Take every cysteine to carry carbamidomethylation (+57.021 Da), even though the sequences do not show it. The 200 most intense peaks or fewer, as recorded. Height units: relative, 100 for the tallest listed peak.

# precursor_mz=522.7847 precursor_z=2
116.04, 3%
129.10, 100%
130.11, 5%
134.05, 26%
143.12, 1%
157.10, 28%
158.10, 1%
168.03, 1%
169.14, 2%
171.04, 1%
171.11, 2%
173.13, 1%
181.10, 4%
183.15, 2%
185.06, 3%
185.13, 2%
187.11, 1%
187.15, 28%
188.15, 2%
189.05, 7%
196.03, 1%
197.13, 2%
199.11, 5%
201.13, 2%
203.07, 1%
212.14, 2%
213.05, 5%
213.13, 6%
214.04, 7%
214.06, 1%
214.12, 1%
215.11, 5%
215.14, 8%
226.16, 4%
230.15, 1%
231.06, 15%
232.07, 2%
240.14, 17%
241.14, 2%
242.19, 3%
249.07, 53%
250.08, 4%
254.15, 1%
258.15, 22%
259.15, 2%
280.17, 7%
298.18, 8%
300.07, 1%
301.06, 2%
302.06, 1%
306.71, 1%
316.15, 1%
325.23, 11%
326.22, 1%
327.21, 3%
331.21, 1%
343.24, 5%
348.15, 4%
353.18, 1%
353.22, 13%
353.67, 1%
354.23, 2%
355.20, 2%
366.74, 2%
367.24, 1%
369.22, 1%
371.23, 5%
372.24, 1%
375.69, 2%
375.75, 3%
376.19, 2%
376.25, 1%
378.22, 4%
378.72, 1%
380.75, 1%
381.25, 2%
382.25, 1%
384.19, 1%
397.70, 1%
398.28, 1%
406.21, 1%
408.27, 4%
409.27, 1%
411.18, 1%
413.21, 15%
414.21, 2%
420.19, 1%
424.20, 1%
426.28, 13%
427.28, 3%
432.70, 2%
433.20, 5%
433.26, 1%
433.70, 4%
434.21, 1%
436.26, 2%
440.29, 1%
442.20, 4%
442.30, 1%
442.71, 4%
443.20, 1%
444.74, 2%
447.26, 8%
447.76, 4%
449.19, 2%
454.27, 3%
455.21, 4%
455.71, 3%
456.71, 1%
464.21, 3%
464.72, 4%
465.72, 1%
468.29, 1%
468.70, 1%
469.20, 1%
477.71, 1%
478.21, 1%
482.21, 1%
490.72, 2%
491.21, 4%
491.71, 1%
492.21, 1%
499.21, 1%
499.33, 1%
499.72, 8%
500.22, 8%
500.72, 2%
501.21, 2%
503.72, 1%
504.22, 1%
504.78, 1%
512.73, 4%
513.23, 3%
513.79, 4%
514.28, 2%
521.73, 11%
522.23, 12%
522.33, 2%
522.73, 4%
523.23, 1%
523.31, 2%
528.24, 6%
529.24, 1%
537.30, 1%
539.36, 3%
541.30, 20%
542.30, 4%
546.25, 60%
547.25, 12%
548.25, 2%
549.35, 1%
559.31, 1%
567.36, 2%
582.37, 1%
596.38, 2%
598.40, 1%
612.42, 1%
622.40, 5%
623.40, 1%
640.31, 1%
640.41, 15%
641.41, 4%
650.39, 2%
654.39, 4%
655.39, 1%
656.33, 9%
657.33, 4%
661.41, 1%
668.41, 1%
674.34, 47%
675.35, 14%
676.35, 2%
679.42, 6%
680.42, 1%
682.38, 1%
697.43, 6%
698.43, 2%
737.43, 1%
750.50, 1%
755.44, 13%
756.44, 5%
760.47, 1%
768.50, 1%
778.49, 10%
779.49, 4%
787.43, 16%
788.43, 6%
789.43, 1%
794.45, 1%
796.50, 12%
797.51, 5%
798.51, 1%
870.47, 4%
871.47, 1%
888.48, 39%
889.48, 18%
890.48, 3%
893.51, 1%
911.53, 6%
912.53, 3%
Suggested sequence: GVTIKPTVDD, 99%
Calculated mass: 1043.5499 Da; Matched intensity: 71%; Observed mass: 1043.555 Da; Order not shown by the fragments: G1-V2
Matched peaks: 134.05 (y1 +D) | 249.07 (y2 +D) | 348.15 (y3 +V) | 449.19 (y4 +T) | 546.25 (y5 +P) | 674.34 (y6 +K) | 787.43 (y7 +I) | 888.48 (y8 +T) | 444.74 (y8++) | 157.10 (b2 +GV) | 258.15 (b3 +T) | 371.23 (b4 +I) | 499.33 (b5 +K) | 596.38 (b6 +P) | 697.43 (b7 +T) | 796.50 (b8 +V) | 911.53 (b9 +D) | 116.04 (y1-H2O) | 231.06 (y2-H2O) | 528.24 (y5-H2O) | 656.33 (y6-H2O) | 870.47 (y8-H2O) | 240.14 (b3-H2O) | 353.22 (b4-H2O) | 679.42 (b7-H2O) | 778.49 (b8-H2O) | 447.26 (b9-H2O++) | 129.10 (a2) | 230.15 (a3) | 343.24 (a4) | 513.79 (p-H2O++) | 171.11 (internal PT-CO) | 173.13 (internal VT-CO) | 181.10 (internal PT-H2O) | 187.11 (internal VD-CO) | 187.15 (internal TI-CO) | 197.13 (internal TI-H2O) | 199.11 (internal PT) | 201.13 (internal VT) | 215.11 (internal VD) | 215.14 (internal TI) | 226.16 (internal KP) | 242.19 (internal IK) | 280.17 (internal PTV-H2O) | 298.18 (internal PTV) | 316.15 (internal TVD) | 327.21 (internal KPT) | 413.21 (internal PTVD) | 426.28 (internal KPTV) | 440.29 (internal TIKP) | 442.30 (internal VTIK) | 130.11 (a2 M+1) | 158.10 (b2 M+1) | 188.15 (internal TI-CO M+1) | 232.07 (y2-H2O M+1) | 241.14 (b3-H2O M+1) | 250.08 (y2 M+1) | 259.15 (b3 M+1) | 354.23 (b4-H2O M+1) | 372.24 (b4 M+1) | 414.21 (internal PTVD M+1) | 427.28 (internal KPTV M+1) | 447.76 (b9-H2O++ M+1) | 514.28 (p-H2O++ M+1) | 529.24 (y5-H2O M+1) | 547.25 (y5 M+1) | 548.25 (y5 M+2) | 675.35 (y6 M+1) | 676.35 (y6 M+2) | 680.42 (b7-H2O M+1) | 698.43 (b7 M+1) | 779.49 (b8-H2O M+1) | 788.43 (y7 M+1) | 789.43 (y7 M+2) | 797.51 (b8 M+1) | 798.51 (b8 M+2) | 871.47 (y8-H2O M+1) | 889.48 (y8 M+1) | 890.48 (y8 M+2) | 912.53 (b9 M+1)

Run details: The analysed material came from Homo sapiens. Fragmentation method: HCD.